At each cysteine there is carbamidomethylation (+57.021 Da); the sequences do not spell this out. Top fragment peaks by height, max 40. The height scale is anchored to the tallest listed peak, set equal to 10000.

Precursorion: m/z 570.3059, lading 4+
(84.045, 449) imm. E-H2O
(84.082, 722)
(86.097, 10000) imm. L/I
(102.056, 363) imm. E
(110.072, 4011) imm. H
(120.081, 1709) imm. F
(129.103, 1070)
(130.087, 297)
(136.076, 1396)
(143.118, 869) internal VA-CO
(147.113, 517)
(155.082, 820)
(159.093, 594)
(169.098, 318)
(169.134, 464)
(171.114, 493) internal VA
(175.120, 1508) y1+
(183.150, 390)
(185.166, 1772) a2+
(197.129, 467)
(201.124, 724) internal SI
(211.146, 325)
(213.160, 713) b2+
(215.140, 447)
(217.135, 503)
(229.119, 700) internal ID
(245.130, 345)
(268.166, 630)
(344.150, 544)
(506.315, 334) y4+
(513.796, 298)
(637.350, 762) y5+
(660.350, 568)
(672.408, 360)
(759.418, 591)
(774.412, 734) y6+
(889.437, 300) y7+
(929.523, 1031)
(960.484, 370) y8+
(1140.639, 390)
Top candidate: IVAVGEHSIDLALADHMAFLR
Reliability: good
Alternative assignments: -
PTMs: none
Formula: C102H164N28O29S
Theoretical neutral mass: 2277.1940 Da
Backbone bonds with an ion: 7 of 20
Protein: D-3-phosphoglycerate dehydrogenase (serA1, A0ABY3YXS1)
Protein positions: 440-460
Protein's organism: Streptomyces rimosus
Order taken from the database: I1-V2, A3-L13, A18-L20

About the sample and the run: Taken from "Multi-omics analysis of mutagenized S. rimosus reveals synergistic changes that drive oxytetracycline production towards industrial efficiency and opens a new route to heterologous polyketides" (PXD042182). Organism: Streptomyces rimosus subsp. rimosus. Sample details: material: cells. Enzyme used for proteolysis: trypsin. Instrument used: Q Exactive HF. These are deconvoluted peaks, so an ion of higher charge, the precursor included, can appear at its 1+ m/z.